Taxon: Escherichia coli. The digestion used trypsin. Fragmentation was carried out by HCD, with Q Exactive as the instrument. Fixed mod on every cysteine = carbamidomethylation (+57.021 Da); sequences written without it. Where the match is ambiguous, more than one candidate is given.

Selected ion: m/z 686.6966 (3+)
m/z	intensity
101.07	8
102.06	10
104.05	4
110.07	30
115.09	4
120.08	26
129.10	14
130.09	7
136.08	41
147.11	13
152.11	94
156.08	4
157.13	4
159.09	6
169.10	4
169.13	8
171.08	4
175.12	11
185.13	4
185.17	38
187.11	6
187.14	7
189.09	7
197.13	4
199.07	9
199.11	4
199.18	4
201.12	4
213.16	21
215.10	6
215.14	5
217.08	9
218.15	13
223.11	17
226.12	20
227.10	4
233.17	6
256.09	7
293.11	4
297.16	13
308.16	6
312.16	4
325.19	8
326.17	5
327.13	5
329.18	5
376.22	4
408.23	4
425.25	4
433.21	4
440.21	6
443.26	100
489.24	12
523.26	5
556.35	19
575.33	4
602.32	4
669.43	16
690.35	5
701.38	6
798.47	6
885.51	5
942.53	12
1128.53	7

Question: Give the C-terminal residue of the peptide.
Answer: K, that is, lysine.

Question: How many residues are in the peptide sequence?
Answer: 18 residues in total.

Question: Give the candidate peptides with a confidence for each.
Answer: VLYEK[Crotonyl]QDTAGSELLPQAK
Confidence: 99%

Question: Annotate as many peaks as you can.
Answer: y1 = 147.11 | y2 = 218.15 | y4 = 443.26 | y5 = 556.35 | y6 = 669.43 | y7 = 798.47 | y8 = 885.51 | y9 = 942.53 | b2 = 213.16 | b3 = 376.22 | b5 = 701.38 | y1-18 = 129.10 | y1-17 = 130.09 | y2-17 = 201.12 | y3-17 = 329.18 | y4-18 = 425.25 | a2 = 185.17 | int(DT-28) = 189.09 | int(DT-18) = 199.07 | int(DT) = 217.08 | int(PQ) = 226.12 | int(YE) = 293.11 | int(PQA) = 297.16 | int(EK[Crotonyl]-18) = 308.16 | int(K[Crotonyl]Q) = 325.19 | int(EK[Crotonyl]) = 326.17 | int(K[Crotonyl]QD) = 440.21 | int(YEK[Crotonyl]) = 489.24 | int(LYEK[Crotonyl]) = 602.32 | immonium Q = 101.07 | immonium E = 102.06 | immonium Y = 136.08